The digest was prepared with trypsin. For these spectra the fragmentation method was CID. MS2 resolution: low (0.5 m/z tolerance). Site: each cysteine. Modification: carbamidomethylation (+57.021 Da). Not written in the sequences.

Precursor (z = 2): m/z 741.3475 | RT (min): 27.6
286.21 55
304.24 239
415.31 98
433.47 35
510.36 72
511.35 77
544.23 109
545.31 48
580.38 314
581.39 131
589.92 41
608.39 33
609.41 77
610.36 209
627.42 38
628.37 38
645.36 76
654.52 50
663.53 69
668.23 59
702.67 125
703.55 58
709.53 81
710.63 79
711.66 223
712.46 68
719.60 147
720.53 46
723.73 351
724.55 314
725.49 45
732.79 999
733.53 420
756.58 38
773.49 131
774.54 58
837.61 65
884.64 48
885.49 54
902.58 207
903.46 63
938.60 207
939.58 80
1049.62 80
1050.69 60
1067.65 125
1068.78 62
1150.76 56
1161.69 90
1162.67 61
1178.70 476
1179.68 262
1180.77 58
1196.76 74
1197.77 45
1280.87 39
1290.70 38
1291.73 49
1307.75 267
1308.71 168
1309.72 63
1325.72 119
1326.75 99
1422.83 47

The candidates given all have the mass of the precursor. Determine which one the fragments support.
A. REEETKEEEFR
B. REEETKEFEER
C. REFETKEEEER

Answer: B, REEETKEFEER. Match counts for b and y ions: 16 for A, 21 for B and 11 for C.

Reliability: high
Peak annotations: 304.24 = y2, 415.31 = b3, 433.47 = y3, 544.23 = b4, 545.31 = b4+i, 580.38 = y4, 581.39 = y4+i, 627.42 = b5-H2O, 645.36 = b5, 663.53 = y10(2+), 709.53 = y5, 732.79 = parent-H2O(2+), 756.58 = b6-NH3, 773.49 = b6, 774.54 = b6+i, 837.61 = y6, 884.64 = b7-H2O, 885.49 = b7-NH3, 902.58 = b7, 903.46 = b7+i, 938.60 = y7, 939.58 = y7+i, 1049.62 = b8, 1067.65 = y8, 1068.78 = y8+i, 1150.76 = a9, 1161.69 = b9-NH3, 1162.67 = b9-NH3+i, 1178.70 = b9, 1196.76 = y9, 1197.77 = y9+i, 1290.70 = b10-NH3, 1307.75 = b10, 1325.72 = y10, 1326.75 = y10+i